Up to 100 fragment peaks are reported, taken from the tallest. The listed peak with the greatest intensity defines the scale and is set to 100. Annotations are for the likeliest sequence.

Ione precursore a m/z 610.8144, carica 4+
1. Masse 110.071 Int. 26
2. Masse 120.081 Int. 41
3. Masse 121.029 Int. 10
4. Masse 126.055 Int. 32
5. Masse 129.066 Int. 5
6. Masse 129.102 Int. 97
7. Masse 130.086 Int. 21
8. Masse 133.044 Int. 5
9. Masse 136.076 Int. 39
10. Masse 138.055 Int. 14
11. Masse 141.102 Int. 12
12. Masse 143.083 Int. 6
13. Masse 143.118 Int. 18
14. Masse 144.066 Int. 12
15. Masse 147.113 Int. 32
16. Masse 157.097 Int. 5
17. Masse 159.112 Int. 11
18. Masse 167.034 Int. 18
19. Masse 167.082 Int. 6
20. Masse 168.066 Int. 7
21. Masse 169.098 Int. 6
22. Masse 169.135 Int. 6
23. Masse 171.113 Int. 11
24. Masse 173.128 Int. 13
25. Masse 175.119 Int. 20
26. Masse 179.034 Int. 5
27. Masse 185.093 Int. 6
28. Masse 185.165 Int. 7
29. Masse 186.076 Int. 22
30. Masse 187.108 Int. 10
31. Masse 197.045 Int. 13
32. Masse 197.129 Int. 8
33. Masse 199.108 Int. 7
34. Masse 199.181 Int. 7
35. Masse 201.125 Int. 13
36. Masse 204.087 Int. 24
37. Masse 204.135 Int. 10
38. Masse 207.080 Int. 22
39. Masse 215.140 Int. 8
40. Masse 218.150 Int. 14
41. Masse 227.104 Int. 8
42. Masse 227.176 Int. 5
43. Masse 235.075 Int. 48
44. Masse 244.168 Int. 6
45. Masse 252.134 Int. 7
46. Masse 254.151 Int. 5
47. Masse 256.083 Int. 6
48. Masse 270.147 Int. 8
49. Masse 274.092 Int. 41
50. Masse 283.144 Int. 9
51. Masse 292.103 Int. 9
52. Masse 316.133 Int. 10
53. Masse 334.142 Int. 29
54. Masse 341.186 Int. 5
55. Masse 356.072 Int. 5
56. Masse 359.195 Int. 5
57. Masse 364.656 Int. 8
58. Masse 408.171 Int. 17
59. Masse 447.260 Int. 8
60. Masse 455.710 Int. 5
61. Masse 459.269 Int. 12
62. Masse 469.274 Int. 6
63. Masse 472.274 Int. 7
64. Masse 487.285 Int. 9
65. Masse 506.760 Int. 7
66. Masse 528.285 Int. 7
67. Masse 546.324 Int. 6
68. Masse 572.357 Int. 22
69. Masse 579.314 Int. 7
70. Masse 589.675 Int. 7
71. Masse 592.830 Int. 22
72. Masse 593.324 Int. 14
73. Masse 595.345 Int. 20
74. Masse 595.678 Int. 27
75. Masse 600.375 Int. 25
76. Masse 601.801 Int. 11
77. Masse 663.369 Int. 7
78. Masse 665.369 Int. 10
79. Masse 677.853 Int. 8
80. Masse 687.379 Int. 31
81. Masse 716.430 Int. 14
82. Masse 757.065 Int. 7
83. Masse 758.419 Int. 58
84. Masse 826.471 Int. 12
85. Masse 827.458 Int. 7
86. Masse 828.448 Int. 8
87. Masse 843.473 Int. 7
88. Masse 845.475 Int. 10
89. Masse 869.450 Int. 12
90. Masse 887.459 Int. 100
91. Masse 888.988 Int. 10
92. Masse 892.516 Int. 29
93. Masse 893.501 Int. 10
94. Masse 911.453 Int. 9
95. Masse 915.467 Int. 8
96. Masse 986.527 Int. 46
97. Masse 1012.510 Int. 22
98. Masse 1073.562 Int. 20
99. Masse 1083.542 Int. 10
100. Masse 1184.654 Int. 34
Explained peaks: 147.113 -> y1; 218.150 -> y2; 546.324 -> y5; 716.430 -> y7; 845.475 -> y8; 1184.654 -> y11; 592.830 -> y11^2+; 487.285 -> b5; 600.375 -> b6; 826.471 -> b8; 129.102 -> y1-18; 130.086 -> y1-17; 201.125 -> y2-17; 827.458 -> y8-18; 199.108 -> b2-17; 270.147 -> b3-17; 469.274 -> b5-18; 138.055 -> HexNAc fragment; 144.066 -> HexNAc fragment; 168.066 -> HexNAc-2H2O; 186.076 -> HexNAc-H2O; 204.087 -> HexNAc; 274.092 -> NeuAc-H2O; 292.103 -> NeuAc; 595.345 -> Y0^3+; 892.516 -> Y0^2+; 359.195 -> internal-SATV; 595.678 -> Y0^3+ isotope
First choice: KSATVIPEIEGIKAEAK with O-linked sugar of composition HexNAc1Hex1NeuAc1 (+656.228 Da); the site is not settled (very likely)
Observed mass: 2439.228 Da

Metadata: Source organism: Homo sapiens. Sample details: material: integrin adhesion complexes from keratinocytes; time: 72 h culture; extract: DTBP-crosslinked integrin adhesion complex isolation, in-gel trypsin digestion. The digestion used trypsin. Spectra were acquired on Q Exactive HF.